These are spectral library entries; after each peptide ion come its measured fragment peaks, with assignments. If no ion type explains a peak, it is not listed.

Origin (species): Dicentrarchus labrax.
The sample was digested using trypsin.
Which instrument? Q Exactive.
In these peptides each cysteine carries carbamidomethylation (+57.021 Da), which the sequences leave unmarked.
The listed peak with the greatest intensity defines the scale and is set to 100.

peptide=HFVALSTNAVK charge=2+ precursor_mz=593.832
84.081 12 <K-NH3 immonium>
86.097 10 <L/I immonium>
87.056 3 <N immonium>
110.072 100 <H immonium>
120.081 8 <F immonium>
129.102 15 <y1-H2O>
130.086 12 <y1-NH3>
147.113 24 <y1>
186.087 3 <int NA>
219.149 4 <int FV-CO>
246.181 8 <y2>
247.144 3 <int FV>
257.139 55 <a2>
285.134 62 <b2>
317.218 4 <y3>
366.192 26 <b3-H2O>
374.168 5 <int STNA>
384.202 11 <b3>
426.722 3 <b8-H2O++>
431.262 5 <y4>
455.239 7 <b4>
471.246 3 <b9++>
532.308 6 <y5>
568.324 7 <b5>
619.340 8 <y6>
732.423 7 <y7>
738.392 3 <b7-H2O>
803.462 18 <y8>
870.442 4 <b8>
902.530 27 <y9>
941.481 7 <b9>
1049.598 11 <y10>
Match confidence: 0.99

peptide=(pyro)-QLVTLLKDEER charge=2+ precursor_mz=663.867
101.071 31 <Q immonium>
102.055 11 <E immonium>
173.128 54 <int VT-CO>
175.119 38 <y1>
183.113 27 <int VT-H2O>
187.144 24 <int TL-CO>
197.128 20 <a2>
201.123 51 <int VT>
215.139 29 <int TL>
217.082 8 <int DE-CO>
225.123 13 <b2>
245.077 9 <int DE>
296.197 19 <a3>
304.161 40 <y2>
324.191 31 <b3>
395.209 10 <y6++>
397.245 9 <a4>
407.228 82 <b4-H2O>
425.239 69 <b4>
433.205 27 <y3>
451.750 9 <y7++>
502.274 22 <y8++>
520.313 41 <b5-H2O>
538.324 10 <b5>
548.231 46 <y4>
551.808 15 <y9++>
654.859 9 <prec-H2O++>
676.325 88 <y5>
789.409 100 <y6>
902.492 33 <y7>
1003.539 32 <y8>
Match confidence: 0.99

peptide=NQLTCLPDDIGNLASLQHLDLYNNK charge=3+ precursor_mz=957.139
201.123 9 <int SL>
226.082 44 <b2-NH3>
243.109 100 <b2>
261.156 11 <y2>
262.085 10 <int TC>
272.160 19 <int LAS>
285.155 9 <int IGN>
299.172 10 <int NLA>
325.188 9 <int QLT-H2O>
328.114 28 <int PDD>
339.166 13 <b3-NH3>
343.197 11 <int QLT>
356.193 45 <b3>
375.199 30 <y3>
400.219 9 <int ASLQ>
440.213 13 <b4-NH3>
441.197 14 <int LPDD>
457.240 21 <b4>
538.262 18 <y4>
612.262 15 <int PDDIGN>
651.345 27 <y5>
766.372 23 <y6>
879.458 16 <y7>
1016.515 19 <y8>
1062.027 12 <y19-NH3++>
1070.539 34 <y19++>
1257.665 20 <y10>
1344.687 27 <y11>
1415.728 31 <y12>
1528.806 19 <y13>
1642.856 9 <y14>
1699.860 14 <y15>
1700.874 19 <y15 isotope>
Match confidence: 0.90

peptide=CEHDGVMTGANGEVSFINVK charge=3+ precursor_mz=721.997
159.076 12 <int TG>
172.072 15 <int NG>
187.071 10 <int GE>
201.123 11 <int EV-CO>
207.112 7 <int SF-CO>
228.134 16 <int IN>
229.118 8 <int EV>
230.113 7 <int TGA>
235.107 15 <int SF>
243.108 9 <int GAN>
246.181 10 <y2>
272.124 6 <int DGV>
301.114 16 <int NGE>
343.197 16 <y3-NH3>
360.224 49 <y3>
375.202 9 <int FIN>
409.183 7 <int HDGV>
427.141 10 <b3>
456.671 7 <b8-H2O++>
462.235 10 <int SFIN>
473.308 29 <y4>
542.165 14 <b4>
599.189 17 <b5>
615.236 7 <b12++>
620.376 21 <y5>
670.261 21 <a6>
680.242 9 <b6-H2O>
698.255 70 <b6>
707.409 100 <y6>
806.476 58 <y7>
829.294 33 <b7>
912.332 17 <b8-H2O>
930.343 8 <b8>
935.522 11 <y8>
969.352 9 <b9-H2O>
987.363 19 <b9>
992.541 22 <y9>
1058.400 17 <b10>
1106.584 15 <y10>
1217.617 7 <y12-NH3>
1341.487 8 <b13-NH3>
Match confidence: 0.99